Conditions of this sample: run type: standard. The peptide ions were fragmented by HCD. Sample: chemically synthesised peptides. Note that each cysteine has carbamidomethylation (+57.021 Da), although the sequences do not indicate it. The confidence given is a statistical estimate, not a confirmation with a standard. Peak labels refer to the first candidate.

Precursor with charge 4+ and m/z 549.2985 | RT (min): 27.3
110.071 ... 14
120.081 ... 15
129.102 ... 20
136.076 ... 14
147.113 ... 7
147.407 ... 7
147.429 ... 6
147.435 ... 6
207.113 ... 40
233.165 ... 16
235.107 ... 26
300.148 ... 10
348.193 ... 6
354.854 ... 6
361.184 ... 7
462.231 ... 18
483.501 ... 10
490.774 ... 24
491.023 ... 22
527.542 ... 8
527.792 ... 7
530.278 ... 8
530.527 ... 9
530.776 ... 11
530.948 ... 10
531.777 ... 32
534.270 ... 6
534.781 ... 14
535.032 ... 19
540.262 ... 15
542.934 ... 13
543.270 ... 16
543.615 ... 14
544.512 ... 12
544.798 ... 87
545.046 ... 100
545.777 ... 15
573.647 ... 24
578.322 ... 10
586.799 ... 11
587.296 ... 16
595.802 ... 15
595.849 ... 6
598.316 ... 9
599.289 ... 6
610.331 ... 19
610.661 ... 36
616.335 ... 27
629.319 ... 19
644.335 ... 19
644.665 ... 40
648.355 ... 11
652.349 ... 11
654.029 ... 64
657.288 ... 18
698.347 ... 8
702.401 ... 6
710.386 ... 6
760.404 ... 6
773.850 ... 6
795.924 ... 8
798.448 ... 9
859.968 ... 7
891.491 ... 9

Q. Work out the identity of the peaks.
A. y3+ at 361.184, y4+ at 462.231, y5+ at 599.289, y5++ at 300.148, y9++ at 531.777, y9+++ at 354.854, y10++ at 595.802, y11++ at 652.349, y14++ at 795.924, y14+++ at 530.948, y15++ at 859.968, y15+++ at 573.647, y16+++ at 616.335, y17+++ at 654.029, y17++++ at 490.774, y18++++ at 527.542, b2+ at 235.107, b3+ at 348.193, b8+ at 891.491, b14++ at 798.448, b15+++ at 578.322, y10-H2O++ at 586.799, y10-NH3++ at 587.296, b7-H2O+ at 760.404, a2+ at 207.113, p-H2O++++ at 544.798, p-NH3++++ at 545.046, immonium H at 110.071, immonium F at 120.081, y17++++ isotope at 491.023, y18++++ isotope at 527.792

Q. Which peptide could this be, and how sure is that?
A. SFIQKSSLIQHQVVHTGER
Estimated confidence: very strong